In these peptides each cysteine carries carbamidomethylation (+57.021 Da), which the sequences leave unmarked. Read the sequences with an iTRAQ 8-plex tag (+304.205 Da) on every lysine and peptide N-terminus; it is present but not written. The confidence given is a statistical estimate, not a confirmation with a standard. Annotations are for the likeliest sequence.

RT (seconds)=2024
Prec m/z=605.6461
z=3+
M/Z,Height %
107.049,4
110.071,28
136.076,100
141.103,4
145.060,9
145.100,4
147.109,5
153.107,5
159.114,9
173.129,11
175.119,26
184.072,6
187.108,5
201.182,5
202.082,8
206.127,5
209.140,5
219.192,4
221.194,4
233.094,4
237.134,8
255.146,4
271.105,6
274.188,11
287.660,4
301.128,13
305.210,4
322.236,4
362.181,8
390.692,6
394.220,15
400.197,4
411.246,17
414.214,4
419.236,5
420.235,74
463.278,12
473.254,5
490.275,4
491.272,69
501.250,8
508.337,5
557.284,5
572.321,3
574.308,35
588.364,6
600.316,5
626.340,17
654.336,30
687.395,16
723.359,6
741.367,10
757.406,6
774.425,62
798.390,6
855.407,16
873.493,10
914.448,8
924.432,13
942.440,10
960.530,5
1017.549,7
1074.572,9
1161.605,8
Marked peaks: imm. Y (136.076), b1 (420.235), b2 (491.272), y6 (774.425), y4 (574.308), b3 (654.336), imm. H (110.071), y1 (175.119), y3 (411.246), a3 (626.340), b6 (855.407), y5 (687.395), y3-NH3 (394.220), b7-H2O (924.432), int. YH (301.128), a2 (463.278), y2 (274.188), y7 (873.493), b4 (741.367), b7 (942.440), y10 (1074.572), int. SG (145.060), int. SV-CO (159.114), int. SGG (202.082), y11 (1161.605), a7 (914.448), int. HV (237.134), y9 (1017.549), b5 (798.390), y6-NH3 (757.406), b4-H2O (723.359), int. SGG-H2O (184.072), y8 (960.530), int. HV-CO (209.140), int. SV (187.108), y3^2 (206.127), y4-NH3 (557.284), int. YHV (400.197), y4^2 (287.660), tag ion (305.210), int. LYH (414.214)
Proposed sequence: DAYSGGSVSLYHVR
Estimated confidence: 99%
Not ruled out: none close
Elemental formula: C73[13C]7H123N22[15N]O25
Share of listed intensity explained: 86%
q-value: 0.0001
Protein match: Proteasome subunit beta (PSMB5, A0A452E813)
Stretches of unproven order: none

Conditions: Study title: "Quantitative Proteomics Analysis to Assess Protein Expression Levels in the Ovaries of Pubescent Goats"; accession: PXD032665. The sample was taken from Capra hircus. Recorded for this sample: strain: Anhui white goat; material: ovary; itraq mix: prepubertal and pubertal ovaries. Proteins were cut into peptides with trypsin. The mass spectrometer was Q Exactive HF.